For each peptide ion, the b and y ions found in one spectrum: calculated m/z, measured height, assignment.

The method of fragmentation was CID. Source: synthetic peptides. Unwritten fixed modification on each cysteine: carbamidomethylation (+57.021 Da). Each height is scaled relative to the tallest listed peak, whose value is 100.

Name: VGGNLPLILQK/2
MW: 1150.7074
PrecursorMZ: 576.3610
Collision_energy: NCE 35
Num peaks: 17
275.171 4 y2
328.162 3 b4
388.255 15 y3
441.246 15 b5
498.316 3 y9^2
501.340 6 y4
526.827 2 y10^2
614.424 2 y5
651.382 3 b7
711.476 100 y6
764.466 10 b8
824.560 10 y7
877.551 6 b9
938.603 2 y8
995.625 4 y9
1005.609 6 b10
1052.646 4 y10

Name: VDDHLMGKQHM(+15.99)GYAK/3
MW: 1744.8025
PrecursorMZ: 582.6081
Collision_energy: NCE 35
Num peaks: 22
215.103 5 b2
218.150 5 y2
330.130 11 b3
361.668 11 y6^2
438.235 21 y4
467.188 26 b4
489.745 68 y8^2
512.748 21 b9^2
518.256 47 y9^2
640.318 79 y11^2
654.795 16 b11^2
683.306 5 b12^2
708.847 74 y12^2
711.313 21 b6
722.329 32 y6
764.837 21 b13^2
766.361 74 y13^2
768.334 42 b7
800.356 100 b14^2
823.874 58 y14^2
850.388 11 y7
896.429 16 b8

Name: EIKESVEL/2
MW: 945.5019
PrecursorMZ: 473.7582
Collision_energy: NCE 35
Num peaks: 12
243.134 100 b2
261.145 67 y2
343.690 11 b6^2
360.213 8 y3
371.229 3 b3
408.211 42 b7^2
409.237 11 y7^2
447.245 11 y4
576.288 8 y5
686.372 22 b6
704.383 31 y6
815.415 39 b7

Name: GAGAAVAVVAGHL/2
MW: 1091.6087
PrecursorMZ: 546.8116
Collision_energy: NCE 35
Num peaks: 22
186.087 2 b3
257.124 7 b4
269.161 5 y2
326.182 26 y3
328.162 17 b5
397.219 36 y4
427.230 34 b6
481.264 100 b12^2
482.782 5 y11^2
496.288 31 y5
498.267 23 b7
595.356 32 y6
597.336 25 b8
666.393 67 y7
696.404 32 b9
765.462 38 y8
767.441 32 b10
824.462 4 b11
836.499 24 y9
907.536 1 y10
961.521 5 b12
964.557 3 y11